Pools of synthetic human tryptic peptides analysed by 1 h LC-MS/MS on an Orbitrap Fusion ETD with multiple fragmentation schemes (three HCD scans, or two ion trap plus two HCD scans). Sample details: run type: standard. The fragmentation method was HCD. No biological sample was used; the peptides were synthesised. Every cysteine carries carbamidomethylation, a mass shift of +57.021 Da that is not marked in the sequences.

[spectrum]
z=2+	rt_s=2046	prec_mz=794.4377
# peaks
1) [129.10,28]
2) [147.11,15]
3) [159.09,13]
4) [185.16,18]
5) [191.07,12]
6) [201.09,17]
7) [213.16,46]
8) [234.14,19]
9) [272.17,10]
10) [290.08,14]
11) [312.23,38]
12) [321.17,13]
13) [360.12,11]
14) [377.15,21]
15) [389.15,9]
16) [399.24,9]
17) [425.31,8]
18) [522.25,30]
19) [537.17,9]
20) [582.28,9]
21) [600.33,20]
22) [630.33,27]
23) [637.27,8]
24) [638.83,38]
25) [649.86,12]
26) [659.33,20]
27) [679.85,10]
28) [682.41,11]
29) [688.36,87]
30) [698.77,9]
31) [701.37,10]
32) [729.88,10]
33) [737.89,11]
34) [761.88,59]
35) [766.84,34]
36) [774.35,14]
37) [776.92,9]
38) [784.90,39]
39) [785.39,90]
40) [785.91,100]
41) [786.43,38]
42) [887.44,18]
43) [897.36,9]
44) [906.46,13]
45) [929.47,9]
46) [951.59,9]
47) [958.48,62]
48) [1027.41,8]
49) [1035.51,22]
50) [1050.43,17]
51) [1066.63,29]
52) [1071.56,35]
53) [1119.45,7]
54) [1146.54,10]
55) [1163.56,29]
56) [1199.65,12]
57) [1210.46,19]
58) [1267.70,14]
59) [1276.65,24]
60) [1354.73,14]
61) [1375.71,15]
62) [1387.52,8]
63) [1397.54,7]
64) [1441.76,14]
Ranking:
  LVVLQELRDSNSSK (confident)
Mods: none
Molecular formula: C67H118N20O24
Theoretical neutral mass: 1586.8628 Da
Error: -1.2 ppm
Bonds covered: 11 of 13
Stretches of unproven order: L7-R8, S10-N11
Peak annotations:
- 688.36: y(12)++
- 213.16: b(2)+
- 312.23: b(3)+
- 638.83: y(11)++
- 522.25: y(5)+
- 1163.56: y(10)+
- 1066.63: b(9)+
- 129.10: y(1)-H2O+
- 1276.65: y(11)+
- 1035.51: y(9)+
- 234.14: y(2)+
- 185.16: a(2)+
- 147.11: y(1)+
- 1375.71: y(12)+
- 1441.76: b(13)+
- 1354.73: b(12)+
- 1267.70: b(11)+
- 906.46: y(8)+
- 321.17: y(3)+
- 737.89: y(13)++
- 682.41: b(6)+
- 1146.54: y(10)-NH3+
- 679.85: y(12)-NH3++
- 582.28: y(10)++
- 951.59: b(8)+
- 425.31: b(4)+
- 637.27: y(6)+